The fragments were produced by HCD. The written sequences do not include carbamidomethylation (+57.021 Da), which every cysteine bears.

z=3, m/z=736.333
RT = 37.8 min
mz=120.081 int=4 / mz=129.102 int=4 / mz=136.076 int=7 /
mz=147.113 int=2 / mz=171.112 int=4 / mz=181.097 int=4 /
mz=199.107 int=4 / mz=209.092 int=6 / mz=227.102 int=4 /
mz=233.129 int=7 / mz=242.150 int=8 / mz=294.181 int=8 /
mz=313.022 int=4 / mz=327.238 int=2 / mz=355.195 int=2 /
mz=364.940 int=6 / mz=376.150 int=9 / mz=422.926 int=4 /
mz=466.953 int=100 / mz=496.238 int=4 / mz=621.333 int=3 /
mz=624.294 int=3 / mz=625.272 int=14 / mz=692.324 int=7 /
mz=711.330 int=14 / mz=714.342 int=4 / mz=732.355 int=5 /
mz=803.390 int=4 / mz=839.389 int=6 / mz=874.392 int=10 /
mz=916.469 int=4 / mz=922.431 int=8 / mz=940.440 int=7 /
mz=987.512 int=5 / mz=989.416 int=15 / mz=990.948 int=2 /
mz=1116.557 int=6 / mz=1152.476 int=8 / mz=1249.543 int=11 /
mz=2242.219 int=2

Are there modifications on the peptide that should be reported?
No modification to report.

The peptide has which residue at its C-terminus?
It is lysine (K).

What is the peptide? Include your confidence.
1. EPPEKEFTPYDYSQSDFK, 0.99

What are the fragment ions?
y8	989.416
y10²⁺	625.272
y6	711.330
y10	1249.543
y7	874.392
int(PYD)	376.150
y9	1152.476
y2	294.181
Y immonium	136.076
b8-H2O	940.440
b6-H2O	692.324
b7-H2O	839.389
b2-H2O	209.092
int(PEKEFT)	732.355
a2	199.107
b2	227.102
y1-H2O	129.102
F immonium	120.081
y4	496.238
y5	624.294
int(PEK)	355.195
y16²⁺	990.948
y1	147.113

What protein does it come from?
Exosome complex component 10 (EXOSC10, Q01780), residues 809 to 826.

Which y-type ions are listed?
y1, y2, y4, y5, y6, y7, y8, y9, y10 and y16.